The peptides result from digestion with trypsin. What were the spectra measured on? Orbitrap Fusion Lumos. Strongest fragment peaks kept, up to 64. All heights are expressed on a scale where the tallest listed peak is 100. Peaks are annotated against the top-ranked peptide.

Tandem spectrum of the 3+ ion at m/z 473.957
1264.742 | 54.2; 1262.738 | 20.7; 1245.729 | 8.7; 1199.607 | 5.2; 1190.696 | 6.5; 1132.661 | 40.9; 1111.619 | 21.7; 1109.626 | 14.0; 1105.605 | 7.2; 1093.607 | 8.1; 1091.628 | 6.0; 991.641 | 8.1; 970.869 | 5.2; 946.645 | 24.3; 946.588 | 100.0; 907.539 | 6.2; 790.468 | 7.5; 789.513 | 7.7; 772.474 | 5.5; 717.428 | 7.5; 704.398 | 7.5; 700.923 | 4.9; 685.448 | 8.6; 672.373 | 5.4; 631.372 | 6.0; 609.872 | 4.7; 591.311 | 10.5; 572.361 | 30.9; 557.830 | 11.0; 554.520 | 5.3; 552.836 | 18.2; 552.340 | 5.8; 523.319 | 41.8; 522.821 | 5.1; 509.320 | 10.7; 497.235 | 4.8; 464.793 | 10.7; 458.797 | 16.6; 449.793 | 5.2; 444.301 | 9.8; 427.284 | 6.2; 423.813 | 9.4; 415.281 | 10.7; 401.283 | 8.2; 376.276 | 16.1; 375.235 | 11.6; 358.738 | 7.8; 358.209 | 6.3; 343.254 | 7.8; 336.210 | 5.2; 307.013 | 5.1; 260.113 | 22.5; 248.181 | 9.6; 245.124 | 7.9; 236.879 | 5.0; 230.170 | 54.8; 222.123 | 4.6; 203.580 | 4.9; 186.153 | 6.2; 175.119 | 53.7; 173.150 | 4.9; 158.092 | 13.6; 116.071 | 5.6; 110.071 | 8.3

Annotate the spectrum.
- y1, 175.119
- y3, 375.235
- y5, 591.311
- y6, 704.398
- b2++, 358.738
- b3++, 415.281
- b4++, 458.797
- b5++, 523.319
- b6, 1132.661
- y1-NH3, 158.092
- y3-NH3, 358.209
- y7-NH3++, 522.821
- b4-H2O++, 449.793
- b6-H2O++, 557.830
- cleaved tag, 230.170

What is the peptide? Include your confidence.
[TMT6plex]-EK[TMT6plex]ISESLR
Probability: 0.98